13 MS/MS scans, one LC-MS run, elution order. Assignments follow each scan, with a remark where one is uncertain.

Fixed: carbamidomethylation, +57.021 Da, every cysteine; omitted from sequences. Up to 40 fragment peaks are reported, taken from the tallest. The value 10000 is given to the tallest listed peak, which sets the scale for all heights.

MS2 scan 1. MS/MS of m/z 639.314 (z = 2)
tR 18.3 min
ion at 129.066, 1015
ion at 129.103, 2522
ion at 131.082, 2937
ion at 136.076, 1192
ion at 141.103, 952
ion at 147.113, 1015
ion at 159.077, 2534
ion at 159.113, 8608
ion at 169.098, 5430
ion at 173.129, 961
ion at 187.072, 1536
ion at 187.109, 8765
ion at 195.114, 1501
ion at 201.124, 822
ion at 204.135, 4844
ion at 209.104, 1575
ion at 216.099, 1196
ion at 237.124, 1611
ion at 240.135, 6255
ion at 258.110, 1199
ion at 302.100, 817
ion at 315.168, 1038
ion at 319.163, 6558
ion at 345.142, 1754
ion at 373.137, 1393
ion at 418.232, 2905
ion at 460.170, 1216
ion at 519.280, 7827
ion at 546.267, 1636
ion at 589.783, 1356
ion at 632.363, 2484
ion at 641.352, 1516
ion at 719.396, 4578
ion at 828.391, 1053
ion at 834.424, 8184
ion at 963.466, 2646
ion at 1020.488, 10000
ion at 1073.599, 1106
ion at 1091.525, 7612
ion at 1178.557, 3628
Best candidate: VTGGEDSITVDGK - 75%
Fragment matches:
| m/z | ion |
|---|---|
| 129.103 | y1-H2O |
| 131.082 | int TG-CO |
| 147.113 | y1 |
| 159.077 | int TG |
| 173.129 | a2 |
| 187.072 | int GE |
| 187.109 | y2-NH3 |
| 201.124 | b2 |
| 204.135 | y2 |
| 216.099 | int TGG |
| 240.135 | b3-H2O |
| 302.100 | int GED |
| 315.168 | b4 |
| 319.163 | y3 |
| 345.142 | int TGGE |
| 418.232 | y4 |
| 519.280 | y5 |
| 589.783 | y12++ |
| 632.363 | y6 |
| 719.396 | y7 |
| 834.424 | y8 |
| 963.466 | y9 |
| 1020.488 | y10 |
| 1178.557 | y12 |

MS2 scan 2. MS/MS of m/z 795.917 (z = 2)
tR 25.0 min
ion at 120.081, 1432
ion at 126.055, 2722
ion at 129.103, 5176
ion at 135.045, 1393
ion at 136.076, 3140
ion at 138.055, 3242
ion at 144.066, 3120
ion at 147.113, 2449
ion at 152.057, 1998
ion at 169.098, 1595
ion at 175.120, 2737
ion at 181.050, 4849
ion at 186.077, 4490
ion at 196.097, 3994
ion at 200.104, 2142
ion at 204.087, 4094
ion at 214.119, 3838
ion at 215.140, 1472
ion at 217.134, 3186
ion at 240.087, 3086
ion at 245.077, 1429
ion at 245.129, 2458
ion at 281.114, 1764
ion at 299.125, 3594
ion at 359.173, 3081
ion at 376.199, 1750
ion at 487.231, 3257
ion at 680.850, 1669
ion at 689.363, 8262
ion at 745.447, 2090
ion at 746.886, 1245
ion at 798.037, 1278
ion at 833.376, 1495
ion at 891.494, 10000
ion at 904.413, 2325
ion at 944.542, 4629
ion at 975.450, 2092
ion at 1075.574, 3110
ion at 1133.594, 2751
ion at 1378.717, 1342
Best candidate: VNPFNQPGVEAYKK - 80%
Fragment matches:
| m/z | ion |
|---|---|
| 120.081 | imm F |
| 129.103 | y1-H2O |
| 136.076 | imm Y |
| 147.113 | y1 |
| 214.119 | b2 |
| 359.173 | int NPF |
| 487.231 | int PFNQ |
| 680.850 | y12-NH3++ |
| 689.363 | y12++ |
| 891.494 | y8 |
| 1133.594 | y10 |

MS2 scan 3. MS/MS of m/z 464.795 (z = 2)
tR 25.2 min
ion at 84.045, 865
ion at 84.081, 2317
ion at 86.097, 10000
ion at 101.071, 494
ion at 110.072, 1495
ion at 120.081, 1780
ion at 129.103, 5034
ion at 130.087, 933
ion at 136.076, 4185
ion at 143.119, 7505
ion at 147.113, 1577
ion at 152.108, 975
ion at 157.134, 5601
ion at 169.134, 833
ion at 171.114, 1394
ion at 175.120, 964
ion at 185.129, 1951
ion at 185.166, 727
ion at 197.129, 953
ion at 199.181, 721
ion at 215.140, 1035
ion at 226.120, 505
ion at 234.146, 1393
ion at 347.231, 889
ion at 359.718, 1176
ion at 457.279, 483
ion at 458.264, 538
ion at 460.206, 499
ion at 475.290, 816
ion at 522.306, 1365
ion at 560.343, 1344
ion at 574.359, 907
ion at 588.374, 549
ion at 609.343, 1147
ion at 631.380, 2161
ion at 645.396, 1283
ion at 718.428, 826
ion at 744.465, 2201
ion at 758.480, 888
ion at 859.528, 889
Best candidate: AIIALKDGK - 55%; else AIIASAAALK - 20%
Different peptides fit this precursor.
Fragment matches (best match):
| m/z | ion |
|---|---|
| 84.081 | imm K-NH3 |
| 86.097 | imm L/I |
| 129.103 | y1-H2O |
| 130.087 | y1-NH3 |
| 147.113 | y1 |
| 157.134 | a2 |
| 185.129 | b2 |
| 560.343 | y5 |
| 631.380 | y6 |
| 744.465 | y7 |

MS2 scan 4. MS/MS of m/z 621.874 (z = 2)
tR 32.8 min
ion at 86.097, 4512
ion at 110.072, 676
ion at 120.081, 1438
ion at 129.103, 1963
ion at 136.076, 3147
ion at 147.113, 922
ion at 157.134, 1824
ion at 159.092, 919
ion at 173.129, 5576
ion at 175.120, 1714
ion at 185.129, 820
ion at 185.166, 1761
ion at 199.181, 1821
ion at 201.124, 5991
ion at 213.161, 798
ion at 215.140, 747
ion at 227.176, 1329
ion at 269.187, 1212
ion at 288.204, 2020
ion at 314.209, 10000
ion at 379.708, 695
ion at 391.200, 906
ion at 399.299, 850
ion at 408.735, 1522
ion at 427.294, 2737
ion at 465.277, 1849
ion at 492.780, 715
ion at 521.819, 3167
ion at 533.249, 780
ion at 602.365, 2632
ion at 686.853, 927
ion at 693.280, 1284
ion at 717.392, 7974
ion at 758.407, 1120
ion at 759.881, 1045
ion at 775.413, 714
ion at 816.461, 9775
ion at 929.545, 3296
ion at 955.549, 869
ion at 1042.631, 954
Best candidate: SLLIVN(+0.98)GKEIR - 99%
PTMs: deamidation on N6
Fragment matches:
| m/z | ion |
|---|---|
| 86.097 | imm L/I |
| 173.129 | a2 |
| 175.120 | y1 |
| 185.166 | int IV-CO |
| 199.181 | int LL-CO |
| 201.124 | b2 |
| 213.161 | int IV |
| 227.176 | int LL |
| 288.204 | y2 |
| 314.209 | b3 |
| 399.299 | a4 |
| 408.735 | y7++ |
| 427.294 | b4 |
| 465.277 | y8++ |
| 521.819 | y9++ |
| 602.365 | y5 |
| 717.392 | y6 |
| 816.461 | y7 |
| 929.545 | y8 |
| 955.549 | b9 |
| 1042.631 | y9 |

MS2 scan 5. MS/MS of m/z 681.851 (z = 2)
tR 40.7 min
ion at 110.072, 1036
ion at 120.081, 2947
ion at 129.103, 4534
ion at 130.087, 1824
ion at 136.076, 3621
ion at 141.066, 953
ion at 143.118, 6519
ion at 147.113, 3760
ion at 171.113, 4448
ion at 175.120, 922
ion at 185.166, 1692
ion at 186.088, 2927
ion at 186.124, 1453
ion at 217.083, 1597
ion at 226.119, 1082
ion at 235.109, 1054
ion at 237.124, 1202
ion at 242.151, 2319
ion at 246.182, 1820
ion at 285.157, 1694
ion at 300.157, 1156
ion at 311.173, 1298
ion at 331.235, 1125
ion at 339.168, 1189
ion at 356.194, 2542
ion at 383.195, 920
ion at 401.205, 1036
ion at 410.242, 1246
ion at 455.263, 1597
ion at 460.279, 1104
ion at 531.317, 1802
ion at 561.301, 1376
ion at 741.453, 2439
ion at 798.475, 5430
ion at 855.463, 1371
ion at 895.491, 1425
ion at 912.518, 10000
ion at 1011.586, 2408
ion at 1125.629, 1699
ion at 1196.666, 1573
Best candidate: YTDKSFDFIVK - 75%
Fragment matches:
| m/z | ion |
|---|---|
| 120.081 | imm F |
| 129.103 | y1-H2O |
| 130.087 | y1-NH3 |
| 136.076 | imm Y |
| 147.113 | y1 |
| 237.124 | a2 |
| 246.182 | y2 |
| 855.463 | y7 |

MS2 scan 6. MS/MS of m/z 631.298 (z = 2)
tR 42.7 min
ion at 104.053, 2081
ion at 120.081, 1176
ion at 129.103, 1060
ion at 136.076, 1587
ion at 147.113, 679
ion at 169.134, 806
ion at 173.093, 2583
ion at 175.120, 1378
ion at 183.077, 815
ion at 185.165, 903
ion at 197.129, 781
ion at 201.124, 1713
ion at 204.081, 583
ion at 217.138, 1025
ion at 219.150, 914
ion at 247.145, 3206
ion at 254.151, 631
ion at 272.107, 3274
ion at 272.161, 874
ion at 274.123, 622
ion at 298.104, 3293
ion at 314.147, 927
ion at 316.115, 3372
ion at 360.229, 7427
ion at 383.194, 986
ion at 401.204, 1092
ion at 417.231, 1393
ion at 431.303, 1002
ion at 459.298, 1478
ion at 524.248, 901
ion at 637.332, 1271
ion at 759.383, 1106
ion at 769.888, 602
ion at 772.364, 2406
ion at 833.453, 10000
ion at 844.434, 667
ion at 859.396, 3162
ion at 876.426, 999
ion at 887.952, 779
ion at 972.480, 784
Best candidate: ASMISPDFVGHT - 90%
PTMs: none; Peptide ends: one end was not made by the enzyme
Fragment matches:
| m/z | ion |
|---|---|
| 104.053 | imm M |
| 120.081 | imm F |
| 272.107 | b3-H2O |
| 314.147 | y3 |
| 772.364 | y7 |
| 859.396 | y8 |
| 972.480 | y9 |

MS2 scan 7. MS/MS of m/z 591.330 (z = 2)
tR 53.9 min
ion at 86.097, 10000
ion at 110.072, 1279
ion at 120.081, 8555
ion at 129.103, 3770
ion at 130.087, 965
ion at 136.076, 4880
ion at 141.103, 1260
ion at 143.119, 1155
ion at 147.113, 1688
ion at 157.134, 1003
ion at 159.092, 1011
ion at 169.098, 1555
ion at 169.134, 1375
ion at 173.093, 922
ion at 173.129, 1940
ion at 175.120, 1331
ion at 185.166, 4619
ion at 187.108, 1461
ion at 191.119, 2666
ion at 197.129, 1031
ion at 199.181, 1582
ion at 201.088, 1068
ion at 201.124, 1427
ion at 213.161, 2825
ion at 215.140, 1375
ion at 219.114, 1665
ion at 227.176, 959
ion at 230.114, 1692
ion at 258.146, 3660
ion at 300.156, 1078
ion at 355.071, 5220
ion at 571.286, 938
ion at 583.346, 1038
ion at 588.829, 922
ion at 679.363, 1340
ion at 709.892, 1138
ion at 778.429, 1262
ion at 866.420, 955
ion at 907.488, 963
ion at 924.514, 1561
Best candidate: VLADLALNNPAA - 65%
Fragment matches:
| m/z | ion |
|---|---|
| 86.097 | imm L/I |
| 185.166 | a2 |
| 213.161 | b2 |
| 258.146 | y3 |
| 300.156 | int LAD |
| 583.346 | b6 |
| 907.488 | b9-NH3 |
| 924.514 | b9 |

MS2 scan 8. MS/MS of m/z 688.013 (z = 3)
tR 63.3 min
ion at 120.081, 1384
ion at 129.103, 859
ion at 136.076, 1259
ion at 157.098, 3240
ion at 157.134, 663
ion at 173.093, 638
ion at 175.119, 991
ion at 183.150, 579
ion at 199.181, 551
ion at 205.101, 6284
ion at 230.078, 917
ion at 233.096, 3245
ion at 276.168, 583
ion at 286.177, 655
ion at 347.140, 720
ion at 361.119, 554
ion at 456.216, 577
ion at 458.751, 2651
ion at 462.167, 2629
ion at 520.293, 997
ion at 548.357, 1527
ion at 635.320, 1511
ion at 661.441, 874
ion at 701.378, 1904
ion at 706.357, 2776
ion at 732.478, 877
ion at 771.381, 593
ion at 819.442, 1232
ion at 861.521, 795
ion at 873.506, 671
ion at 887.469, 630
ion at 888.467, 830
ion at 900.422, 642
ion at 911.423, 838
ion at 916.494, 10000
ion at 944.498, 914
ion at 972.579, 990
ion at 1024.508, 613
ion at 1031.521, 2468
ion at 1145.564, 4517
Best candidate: SGVTHFAAEN(+0.98)GEEALFIIR - 85%
PTMs: deamidation on N10
Fragment matches:
| m/z | ion |
|---|---|
| 120.081 | imm F |
| 175.119 | y1 |
| 548.357 | y4 |
| 661.441 | y5 |
| 732.478 | y6 |
| 771.381 | b8 |
| 861.521 | y7 |
| 900.422 | b9 |
| 1031.521 | parent++ |

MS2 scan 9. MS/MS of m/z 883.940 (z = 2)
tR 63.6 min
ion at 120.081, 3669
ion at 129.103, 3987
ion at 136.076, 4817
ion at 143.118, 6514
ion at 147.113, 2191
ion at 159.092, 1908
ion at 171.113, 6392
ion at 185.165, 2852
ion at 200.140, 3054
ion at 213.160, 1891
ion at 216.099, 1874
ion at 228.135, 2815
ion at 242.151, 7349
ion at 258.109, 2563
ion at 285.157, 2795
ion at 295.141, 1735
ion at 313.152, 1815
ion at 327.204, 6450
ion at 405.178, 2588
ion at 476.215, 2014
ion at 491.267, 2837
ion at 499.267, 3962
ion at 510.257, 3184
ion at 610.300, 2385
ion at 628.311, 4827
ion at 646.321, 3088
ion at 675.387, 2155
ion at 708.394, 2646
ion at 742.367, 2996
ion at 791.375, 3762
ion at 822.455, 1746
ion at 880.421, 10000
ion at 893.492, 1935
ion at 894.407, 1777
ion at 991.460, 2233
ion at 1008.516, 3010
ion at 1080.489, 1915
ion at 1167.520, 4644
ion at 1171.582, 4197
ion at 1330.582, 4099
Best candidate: AVAFGEALQPSWKEYA - 85%
PTMs: none; Peptide ends: one end was not made by the enzyme
Fragment matches:
| m/z | ion |
|---|---|
| 120.081 | imm F |
| 136.076 | imm Y |
| 143.118 | a2 |
| 159.092 | imm W |
| 171.113 | b2 |
| 242.151 | b3 |
| 258.109 | int GEA |
| 295.141 | int QPS-H2O |
| 313.152 | int QPS |
| 405.178 | int AFGE |
| 499.267 | int PSWK |
| 510.257 | y4 |
| 628.311 | b7-H2O |
| 646.321 | b7 |
| 791.375 | int PSWKEY |
| 880.421 | y7 |
| 991.460 | y8-NH3 |

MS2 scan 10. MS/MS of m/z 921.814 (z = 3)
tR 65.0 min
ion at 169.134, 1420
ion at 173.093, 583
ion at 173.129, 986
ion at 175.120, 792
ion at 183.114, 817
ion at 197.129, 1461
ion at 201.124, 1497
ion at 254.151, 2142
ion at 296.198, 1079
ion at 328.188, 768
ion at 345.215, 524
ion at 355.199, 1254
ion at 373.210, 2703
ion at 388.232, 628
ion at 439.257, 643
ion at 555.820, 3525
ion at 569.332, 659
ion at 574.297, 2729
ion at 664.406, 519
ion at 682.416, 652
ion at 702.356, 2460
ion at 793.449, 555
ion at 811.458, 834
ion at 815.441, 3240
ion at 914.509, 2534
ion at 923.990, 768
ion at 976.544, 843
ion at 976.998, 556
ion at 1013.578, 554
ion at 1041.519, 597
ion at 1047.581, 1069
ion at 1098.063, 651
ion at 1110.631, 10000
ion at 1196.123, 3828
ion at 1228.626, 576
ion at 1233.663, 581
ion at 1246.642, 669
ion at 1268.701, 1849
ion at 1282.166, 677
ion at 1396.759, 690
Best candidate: unidentified

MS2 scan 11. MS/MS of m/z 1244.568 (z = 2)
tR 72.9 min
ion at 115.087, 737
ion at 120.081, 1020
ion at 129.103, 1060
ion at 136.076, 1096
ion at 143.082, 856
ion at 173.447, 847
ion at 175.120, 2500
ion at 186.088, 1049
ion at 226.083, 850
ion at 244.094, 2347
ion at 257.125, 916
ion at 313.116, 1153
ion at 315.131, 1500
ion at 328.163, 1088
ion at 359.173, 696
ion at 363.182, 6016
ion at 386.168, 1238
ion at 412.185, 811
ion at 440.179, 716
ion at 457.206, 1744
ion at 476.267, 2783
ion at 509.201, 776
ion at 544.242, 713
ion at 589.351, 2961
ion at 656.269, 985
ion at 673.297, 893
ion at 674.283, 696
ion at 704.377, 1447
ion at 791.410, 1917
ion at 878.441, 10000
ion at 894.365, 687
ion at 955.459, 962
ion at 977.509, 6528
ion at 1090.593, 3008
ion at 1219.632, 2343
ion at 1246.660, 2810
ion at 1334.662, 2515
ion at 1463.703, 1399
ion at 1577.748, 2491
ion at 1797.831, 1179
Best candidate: none found

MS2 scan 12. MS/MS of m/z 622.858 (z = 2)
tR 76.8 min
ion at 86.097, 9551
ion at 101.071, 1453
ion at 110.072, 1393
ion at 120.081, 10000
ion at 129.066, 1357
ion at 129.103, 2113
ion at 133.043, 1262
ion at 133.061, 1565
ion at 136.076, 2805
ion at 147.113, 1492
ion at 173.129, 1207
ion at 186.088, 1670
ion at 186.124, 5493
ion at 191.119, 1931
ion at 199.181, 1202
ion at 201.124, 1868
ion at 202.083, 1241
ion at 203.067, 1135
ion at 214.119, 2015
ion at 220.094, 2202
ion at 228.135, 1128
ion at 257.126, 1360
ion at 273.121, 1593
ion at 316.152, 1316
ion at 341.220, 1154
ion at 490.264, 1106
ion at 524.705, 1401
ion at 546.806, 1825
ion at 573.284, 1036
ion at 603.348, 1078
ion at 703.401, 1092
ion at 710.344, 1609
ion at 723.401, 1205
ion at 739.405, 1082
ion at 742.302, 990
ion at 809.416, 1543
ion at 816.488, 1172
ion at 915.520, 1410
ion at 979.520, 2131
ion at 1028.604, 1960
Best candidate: NVIDAIVAEIGK selected as M+3 - 30%
Fragment matches:
| m/z | ion |
|---|---|
| 86.097 | imm L/I |
| 129.103 | y1-H2O |
| 147.113 | y1 |
| 186.124 | a2 |
| 214.119 | b2 |
| 915.520 | y9 |
| 1028.604 | y10 |

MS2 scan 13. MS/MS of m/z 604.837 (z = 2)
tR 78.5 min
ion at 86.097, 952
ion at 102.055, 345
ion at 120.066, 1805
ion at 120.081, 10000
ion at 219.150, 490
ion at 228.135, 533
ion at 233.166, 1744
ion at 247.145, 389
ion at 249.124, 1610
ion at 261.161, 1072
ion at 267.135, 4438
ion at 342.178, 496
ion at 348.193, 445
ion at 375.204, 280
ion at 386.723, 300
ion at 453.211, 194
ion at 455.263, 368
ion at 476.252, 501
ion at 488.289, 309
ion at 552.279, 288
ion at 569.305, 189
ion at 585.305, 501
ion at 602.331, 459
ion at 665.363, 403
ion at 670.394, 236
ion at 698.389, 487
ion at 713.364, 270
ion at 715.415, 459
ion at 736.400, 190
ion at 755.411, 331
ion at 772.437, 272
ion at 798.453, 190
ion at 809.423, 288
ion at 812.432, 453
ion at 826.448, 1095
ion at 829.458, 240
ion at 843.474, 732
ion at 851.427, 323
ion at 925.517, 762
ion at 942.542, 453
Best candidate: FLLNNIGAVFT - 99%
PTMs: none; Peptide ends: one end was not made by the enzyme
Fragment matches:
| m/z | ion |
|---|---|
| 86.097 | imm L/I |
| 102.055 | y1-H2O |
| 120.066 | y1 |
| 120.081 | imm F |
| 219.150 | int VF-CO |
| 228.135 | int LN |
| 233.166 | a2 |
| 247.145 | int VF |
| 249.124 | y2-H2O |
| 261.161 | b2 |
| 267.135 | y2 |
| 342.178 | int LNN |
| 348.193 | y3-H2O |
| 375.204 | int GAVF |
| 455.263 | int LLNN |
| 476.252 | y5-H2O |
| 488.289 | b4 |
| 585.305 | b5-NH3 |
| 602.331 | b5 |
| 698.389 | b6-NH3 |
| 715.415 | b6 |
| 755.411 | b7-NH3 |
| 772.437 | b7 |
| 826.448 | b8-NH3 |
| 843.474 | b8 |
| 925.517 | b9-NH3 |
| 942.542 | b9 |

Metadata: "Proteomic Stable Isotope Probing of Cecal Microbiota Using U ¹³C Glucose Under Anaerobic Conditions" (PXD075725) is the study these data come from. Proteomic stable isotope probing was used to identify active members of mouse cecal microbiota that assimilate carbon from glucose. Cecal microbiota were incubated anaerobically in deoxygenated M9 medium with 100% U-13C glucose, and proteins were analysed by metaproteomics to measure 13C incorporation. Proteins extracted from anaerobic cultures, FASP trypsin digestion (30 kDa filters), desalted; 1 µg peptides on XSelect CSH C18 nanoLC, 90 min gradient, Orbitrap Fusion DDA, HCD MS2 at 30,000 resolution, 5 m/z isolation window. The sample: organism: mouse cecal microbiota; treatment: 100% U-13C glucose labelling; medium: deoxygenated M9 medium with 0.3 g/L sodium thioglycolate; setting: anaerobic incubation. Proteins were proteolysed with trypsin. Spectra were acquired by HCD fragmentation; the instrument was Orbitrap Fusion Lumos.